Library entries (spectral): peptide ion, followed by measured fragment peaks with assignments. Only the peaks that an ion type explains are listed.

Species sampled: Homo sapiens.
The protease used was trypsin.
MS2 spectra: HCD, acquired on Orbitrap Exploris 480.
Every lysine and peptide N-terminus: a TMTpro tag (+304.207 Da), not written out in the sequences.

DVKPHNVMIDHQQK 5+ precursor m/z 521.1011
Masse 110.0714, Int. 10000 immonium H | Masse 186.1240, Int. 371 int(NV-CO) | Masse 207.1241, Int. 674 int(PH-CO) | Masse 214.1186, Int. 455 int(NV) | Masse 235.1190, Int. 773 int(PH) | Masse 305.2148, Int. 3668 tag ion | Masse 349.1623, Int. 341 int(PHN) | Masse 395.9124, Int. 564 b5+++ | Masse 420.2415, Int. 2177 b1 | Masse 433.9268, Int. 888 b6+++
Masse 451.3201, Int. 3888 y1 | Masse 466.9494, Int. 523 b7+++ | Masse 476.3097, Int. 5237 b3++ | Masse 519.3098, Int. 476 b2 | Masse 524.8356, Int. 445 b4++ | Masse 562.3508, Int. 939 y2-NH3 | Masse 579.3787, Int. 1021 y2 | Masse 593.3652, Int. 670 b5++ | Masse 690.4116, Int. 534 y3-NH3 | Masse 707.4354, Int. 535 y3
How sure: high